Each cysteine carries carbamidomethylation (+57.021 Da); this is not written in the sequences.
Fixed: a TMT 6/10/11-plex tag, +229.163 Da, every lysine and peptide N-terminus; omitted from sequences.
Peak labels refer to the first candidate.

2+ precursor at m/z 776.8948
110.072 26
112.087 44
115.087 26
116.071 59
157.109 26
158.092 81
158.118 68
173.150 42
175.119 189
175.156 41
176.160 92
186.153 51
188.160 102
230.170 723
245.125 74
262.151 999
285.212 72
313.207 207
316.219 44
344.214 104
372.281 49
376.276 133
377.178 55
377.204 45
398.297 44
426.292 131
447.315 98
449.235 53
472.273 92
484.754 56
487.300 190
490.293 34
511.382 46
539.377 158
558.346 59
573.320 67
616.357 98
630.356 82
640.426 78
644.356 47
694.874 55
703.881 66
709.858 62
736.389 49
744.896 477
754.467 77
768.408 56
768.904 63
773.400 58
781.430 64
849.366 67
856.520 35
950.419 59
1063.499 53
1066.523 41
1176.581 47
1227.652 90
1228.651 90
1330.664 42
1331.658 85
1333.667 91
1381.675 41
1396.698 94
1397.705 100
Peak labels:
mz,ion
175.12,y1 +R
262.15,y2 +S
377.18,y3 +D
849.37,y7
950.42,y8 +T
1063.50,y9 +L
1176.58,y10 +L
377.20,b1 +M[Oxidation]
490.29,b2 +L
157.11,y1-H2O
158.09,y1-NH3
245.13,y2-NH3
426.29,b2-CH4SO
472.27,b2-H2O
539.38,b3-CH4SO
640.43,b4-CH4SO
754.47,b5-CH4SO
744.90,prec-CH4SO²⁺
112.09,immonium R-NH3
230.17,intact tag
Candidates: {"M[Oxidation]LLTNTQEDSR": "99%"}
Molecular formula: C60[13C]4H110N17[15N]O24S
Theoretical neutral mass: 1551.7766 Da
Intensity explained: 53%
Bonds covered: 7 of 10
Organism: Mus musculus
Residues whose order the peaks leave open: N5-E8

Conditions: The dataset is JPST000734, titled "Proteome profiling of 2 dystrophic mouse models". Species: Mus musculus. Recorded for this sample: strain: C57BL/6 background; material: tibialis anterior muscle; health: mixed: healthy and Duchenne muscular dystrophy models; multiplexed genotypes: wild type, mdx, mdx52 (3 mice each); fraction: IEF fraction 39. enzyme=trypsin. Fragmentation: HCD; instrument: Q Exactive.